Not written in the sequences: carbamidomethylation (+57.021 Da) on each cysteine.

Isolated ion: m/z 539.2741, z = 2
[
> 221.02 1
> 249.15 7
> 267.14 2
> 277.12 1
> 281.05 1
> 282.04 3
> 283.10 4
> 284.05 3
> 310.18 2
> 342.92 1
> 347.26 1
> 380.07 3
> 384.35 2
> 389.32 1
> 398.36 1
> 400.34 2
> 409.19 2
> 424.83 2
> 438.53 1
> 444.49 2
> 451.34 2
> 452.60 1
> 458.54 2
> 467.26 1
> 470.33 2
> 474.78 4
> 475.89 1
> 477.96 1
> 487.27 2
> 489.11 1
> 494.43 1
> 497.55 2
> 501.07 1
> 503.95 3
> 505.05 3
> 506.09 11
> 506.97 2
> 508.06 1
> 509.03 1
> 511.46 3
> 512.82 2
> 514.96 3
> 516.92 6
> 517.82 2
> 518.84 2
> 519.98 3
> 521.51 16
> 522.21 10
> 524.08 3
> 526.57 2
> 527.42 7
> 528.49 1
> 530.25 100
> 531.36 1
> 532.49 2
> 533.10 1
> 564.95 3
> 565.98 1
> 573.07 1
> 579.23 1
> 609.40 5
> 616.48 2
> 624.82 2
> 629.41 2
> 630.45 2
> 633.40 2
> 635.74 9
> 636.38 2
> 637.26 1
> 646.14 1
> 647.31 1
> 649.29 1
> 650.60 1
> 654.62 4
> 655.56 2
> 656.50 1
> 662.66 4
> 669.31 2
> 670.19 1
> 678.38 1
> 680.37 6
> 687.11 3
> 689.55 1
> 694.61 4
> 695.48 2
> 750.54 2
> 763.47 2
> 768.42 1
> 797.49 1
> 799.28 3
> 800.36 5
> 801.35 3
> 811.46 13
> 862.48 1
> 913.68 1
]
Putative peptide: EHMASLVYK - 99%
Theoretical neutral mass: 1076.5325 Da
Precursor mass error: +1.1 ppm
Matched intensity: 43%
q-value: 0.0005
Protein: UDP-N-acetylglucosamine 1-carboxyvinyltransferase 1 (murA1, Q931H5)
Organism: Staphylococcus aureus
Measured neutral mass: 1076.534 Da
Interpreted peaks: b2-H2O at 249.15, b3-H2O at 380.07, y8++ at 474.78, y4 at 522.21, precursor-H2O++ at 530.25, y5 at 609.40, b6 at 669.31, b6 M+1 at 670.19, y6 at 680.37, y7 at 811.46

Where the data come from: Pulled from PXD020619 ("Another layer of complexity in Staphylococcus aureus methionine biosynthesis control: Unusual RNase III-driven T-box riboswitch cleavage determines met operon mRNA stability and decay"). organism=Staphylococcus aureus subsp. aureus str. Newman. Sample details: strain: Newman; material: cells; medium: chemically defined medium without methionine; treatment: methionine addition after methionine deprivation; dose: 10 mM methionine; time: 60 min after methionine addition; method: Orbitrap Elite, label-free. For digestion, trypsin was used. Precursor fragmentation: CID. MS2 resolution: low (0.5 m/z tolerance).